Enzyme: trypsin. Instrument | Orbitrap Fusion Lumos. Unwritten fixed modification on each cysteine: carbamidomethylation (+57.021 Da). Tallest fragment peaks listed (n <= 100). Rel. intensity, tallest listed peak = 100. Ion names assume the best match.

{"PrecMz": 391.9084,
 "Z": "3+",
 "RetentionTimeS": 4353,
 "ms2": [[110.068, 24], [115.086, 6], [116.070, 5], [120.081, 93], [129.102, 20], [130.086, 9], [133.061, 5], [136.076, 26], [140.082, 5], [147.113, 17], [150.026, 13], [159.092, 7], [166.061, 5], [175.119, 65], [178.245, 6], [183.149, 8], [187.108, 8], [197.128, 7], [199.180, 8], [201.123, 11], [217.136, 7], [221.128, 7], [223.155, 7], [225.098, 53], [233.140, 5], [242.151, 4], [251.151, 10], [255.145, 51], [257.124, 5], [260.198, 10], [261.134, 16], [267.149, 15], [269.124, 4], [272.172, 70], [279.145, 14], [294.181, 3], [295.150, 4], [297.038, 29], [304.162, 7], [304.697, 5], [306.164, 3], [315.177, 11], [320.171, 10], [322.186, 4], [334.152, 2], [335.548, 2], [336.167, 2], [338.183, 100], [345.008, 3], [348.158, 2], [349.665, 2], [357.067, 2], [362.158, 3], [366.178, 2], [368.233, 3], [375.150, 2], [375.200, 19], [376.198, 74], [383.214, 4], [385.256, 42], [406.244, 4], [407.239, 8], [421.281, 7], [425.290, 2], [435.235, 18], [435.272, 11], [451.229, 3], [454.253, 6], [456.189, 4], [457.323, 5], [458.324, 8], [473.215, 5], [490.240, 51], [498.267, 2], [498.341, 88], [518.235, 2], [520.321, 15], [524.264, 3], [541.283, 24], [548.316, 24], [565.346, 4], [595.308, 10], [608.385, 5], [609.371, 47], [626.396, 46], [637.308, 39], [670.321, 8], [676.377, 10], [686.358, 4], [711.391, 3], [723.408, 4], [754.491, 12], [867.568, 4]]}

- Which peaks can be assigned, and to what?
  y1 at 175.119, HL-CO internal at 223.155, b2 at 225.098, LQ internal at 242.151, HL internal at 251.151, y2-NH3 at 255.145, y2 at 272.172, b3-H2O at 320.171, b3 at 338.183, y3-NH3 at 368.233, y3 at 385.256, a4 at 407.239, b4 at 435.235, y4 at 498.341, a5 at 520.321, b5 at 548.316, y5-NH3 at 609.371, y5 at 626.396, b6 at 676.377

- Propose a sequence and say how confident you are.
  SHLPLQLLPR, probability 99%

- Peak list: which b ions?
  b2, b3, b4, b5 and b6.